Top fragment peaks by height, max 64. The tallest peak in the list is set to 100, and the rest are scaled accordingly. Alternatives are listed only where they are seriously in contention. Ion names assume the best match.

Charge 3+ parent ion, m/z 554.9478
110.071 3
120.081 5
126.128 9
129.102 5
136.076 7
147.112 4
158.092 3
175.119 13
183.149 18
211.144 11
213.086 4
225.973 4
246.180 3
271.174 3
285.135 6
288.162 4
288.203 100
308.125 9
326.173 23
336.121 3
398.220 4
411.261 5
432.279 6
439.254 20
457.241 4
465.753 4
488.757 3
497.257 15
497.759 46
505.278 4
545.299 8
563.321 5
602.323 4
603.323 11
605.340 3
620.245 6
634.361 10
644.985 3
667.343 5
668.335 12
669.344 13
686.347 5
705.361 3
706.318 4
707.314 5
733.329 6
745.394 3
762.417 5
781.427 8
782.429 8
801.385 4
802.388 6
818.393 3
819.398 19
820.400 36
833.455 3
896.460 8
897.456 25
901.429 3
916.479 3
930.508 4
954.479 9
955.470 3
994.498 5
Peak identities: Imm-H (110.071); Imm-F (120.081); y1-H2O (129.102); Imm-Y (136.076); y1 (147.112); y2 (246.180); a2 (308.125); b2 (336.121); y4 (432.279); y9-NH3++ (457.241); y9++ (465.753); y5 (563.321); b4 (620.245); y6 (634.361); b5 (733.329); y7-NH3 (745.394); y7 (762.417); y8 (833.455); b7 (901.429); y9 (930.508)
Match: [Carbamidomethyl]-DYFHLPAQAMVSVK
Estimated probability: 0.60
Other candidates: DYFH[Carbamidomethyl]LPAQAMVSVK (prob. 0.05)
The peaks do not settle the modification site.
Measured neutral mass: 1661.822 Da

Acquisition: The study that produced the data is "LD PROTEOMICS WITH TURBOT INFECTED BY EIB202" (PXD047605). Biological source: Scophthalmus maximus. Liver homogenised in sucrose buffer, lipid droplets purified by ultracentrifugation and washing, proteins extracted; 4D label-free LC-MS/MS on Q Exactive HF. Experimental condition: material: liver lipid droplets; time: 48 hours post-injection; treatment: PBS injection (control). Proteolysis: trypsin. The mass spectrometer used was Q Exactive HF, with HCD as the fragmentation method.